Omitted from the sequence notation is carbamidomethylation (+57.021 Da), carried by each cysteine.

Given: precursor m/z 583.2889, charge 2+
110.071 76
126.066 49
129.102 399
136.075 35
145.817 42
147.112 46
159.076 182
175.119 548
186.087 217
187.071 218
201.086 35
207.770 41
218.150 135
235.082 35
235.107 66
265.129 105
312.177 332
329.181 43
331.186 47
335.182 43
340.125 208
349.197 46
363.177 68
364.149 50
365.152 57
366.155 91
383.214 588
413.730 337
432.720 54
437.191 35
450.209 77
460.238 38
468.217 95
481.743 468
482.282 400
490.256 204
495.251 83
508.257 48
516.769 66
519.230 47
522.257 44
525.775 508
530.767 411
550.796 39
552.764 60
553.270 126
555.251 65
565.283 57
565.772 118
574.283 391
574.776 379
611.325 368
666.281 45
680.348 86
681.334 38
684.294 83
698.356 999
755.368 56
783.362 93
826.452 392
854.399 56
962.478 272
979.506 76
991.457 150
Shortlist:
#1 DAH(ox)KSEVAHR, 0.90
Modified residues: oxidation on H3
Elemental formula: C47H76N18O17
Precursor error: -0.3 ppm
Backbone bonds with an ion: 9 of 9
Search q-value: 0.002
Protein's organism: Homo sapiens
Neutral mass: 1164.563 Da
Residues whose order the peaks leave open: none
Ions assigned: Imm-H 110.071, a2 159.076, y1 175.119, b2 187.071, y2 312.177, b3 340.125, y3 383.214, y7++ 413.730, b4-H2O 450.209, b4 468.217, y8-NH3++ 481.743, y4 482.282, y8++ 490.256, y9-H2O++ 516.769, y9++ 525.775, b5 555.251, precursor-H2O++ 574.283, precursor-NH3++ 574.776, y5 611.325, b6-H2O 666.281, y6-H2O 680.348, y6-NH3 681.334, b6 684.294, y6 698.356, a7 755.368, b7 783.362, y7 826.452, b8 854.399, y8-NH3 962.478, y8 979.506, b9 991.457

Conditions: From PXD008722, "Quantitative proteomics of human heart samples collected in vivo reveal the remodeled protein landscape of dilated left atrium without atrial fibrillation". The sample analysed here came from Homo sapiens. Sample details: material: right atrium biopsy; clinical group: mitral valve regurgitation; fraction: 2. The digestion used trypsin. The fragmentation method was HCD, and the measurements were made on Q Exactive.